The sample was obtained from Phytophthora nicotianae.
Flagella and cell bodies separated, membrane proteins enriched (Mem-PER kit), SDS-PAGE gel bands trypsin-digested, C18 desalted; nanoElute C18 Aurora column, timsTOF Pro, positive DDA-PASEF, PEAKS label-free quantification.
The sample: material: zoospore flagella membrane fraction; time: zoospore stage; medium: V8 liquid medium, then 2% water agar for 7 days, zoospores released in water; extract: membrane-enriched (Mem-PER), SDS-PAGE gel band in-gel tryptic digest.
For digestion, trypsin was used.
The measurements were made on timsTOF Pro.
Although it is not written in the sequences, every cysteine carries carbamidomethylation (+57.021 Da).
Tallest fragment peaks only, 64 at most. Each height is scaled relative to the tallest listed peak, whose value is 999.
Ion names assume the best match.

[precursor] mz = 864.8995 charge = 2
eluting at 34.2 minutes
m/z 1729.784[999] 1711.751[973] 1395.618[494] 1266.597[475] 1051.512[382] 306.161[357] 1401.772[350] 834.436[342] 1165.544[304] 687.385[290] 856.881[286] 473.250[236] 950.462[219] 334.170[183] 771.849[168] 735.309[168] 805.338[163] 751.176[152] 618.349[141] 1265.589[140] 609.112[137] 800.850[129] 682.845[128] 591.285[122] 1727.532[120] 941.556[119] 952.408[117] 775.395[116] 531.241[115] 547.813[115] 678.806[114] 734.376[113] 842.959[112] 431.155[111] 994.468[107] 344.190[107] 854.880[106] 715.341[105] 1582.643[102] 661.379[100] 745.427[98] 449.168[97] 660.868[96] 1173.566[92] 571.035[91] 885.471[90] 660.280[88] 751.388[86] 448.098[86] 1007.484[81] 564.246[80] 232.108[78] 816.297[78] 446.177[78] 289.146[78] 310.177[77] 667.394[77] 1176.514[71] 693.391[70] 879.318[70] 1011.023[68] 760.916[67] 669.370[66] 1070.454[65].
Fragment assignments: 306.16 is a2, 310.18 is y2, 564.25 is b4, 660.28 is b5-H2O, 669.37 is y5-H2O, 735.31 is b6, 771.85 is y12^2+, 834.44 is y6, 994.47 is y7, 1051.51 is y8, 1165.54 is y9, 1266.60 is y10, 1395.62 is y11, 1582.64 is b12
Candidate: WFETNGCFLTYYK 0.99
Monoisotopic mass: 1727.7654 Da; Bonds covered: 9 of 12; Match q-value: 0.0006; Source protein: PH domain-containing protein (AM587_10008268, W2KUH3); Observed mass: 1727.784 Da